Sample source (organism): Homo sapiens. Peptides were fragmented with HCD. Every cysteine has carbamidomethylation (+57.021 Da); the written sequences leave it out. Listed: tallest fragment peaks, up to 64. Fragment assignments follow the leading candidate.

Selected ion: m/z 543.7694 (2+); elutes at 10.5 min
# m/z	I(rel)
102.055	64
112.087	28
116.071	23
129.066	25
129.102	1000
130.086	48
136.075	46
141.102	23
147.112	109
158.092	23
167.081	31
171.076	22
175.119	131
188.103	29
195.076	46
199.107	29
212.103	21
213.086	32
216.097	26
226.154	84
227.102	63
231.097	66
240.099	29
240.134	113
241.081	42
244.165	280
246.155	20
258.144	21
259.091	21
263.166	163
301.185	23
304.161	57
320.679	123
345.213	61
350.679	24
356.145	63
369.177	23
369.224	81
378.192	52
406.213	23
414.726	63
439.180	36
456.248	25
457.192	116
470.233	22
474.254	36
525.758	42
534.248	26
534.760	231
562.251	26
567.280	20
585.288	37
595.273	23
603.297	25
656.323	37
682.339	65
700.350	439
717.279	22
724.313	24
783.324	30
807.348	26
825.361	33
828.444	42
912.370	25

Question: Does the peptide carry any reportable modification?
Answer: No, none to report.

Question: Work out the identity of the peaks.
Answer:
147.11	y1 +K
244.17	y2 +P
345.21	y3 +T
474.25	y4 +E
603.30	y5 +E
700.35	y6 +P
350.68	y6(2+)
828.44	y7 +K
414.73	y7(2+)
259.09	b2 +EE
129.10	y1-H2O
130.09	y1-NH3
226.15	y2-H2O
456.25	y4-H2O
585.29	y5-H2O
682.34	y6-H2O
406.21	y7-NH3(2+)
241.08	b2-H2O
369.18	b3-H2O
595.27	b5-H2O
724.31	b6-H2O
825.36	b7-H2O
102.06	a1
231.10	a2
534.76	p-H2O(2+)
356.15	int PEE
457.19	int PEET

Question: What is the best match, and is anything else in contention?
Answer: EEKPEETPK
Assignment confidence: high

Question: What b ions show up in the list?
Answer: b2.

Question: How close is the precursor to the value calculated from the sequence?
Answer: The theoretical value, m/z 543.7693, yields a relative error of +0.2 ppm.

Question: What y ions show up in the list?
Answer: y1, y2, y3, y4, y5, y6 and y7.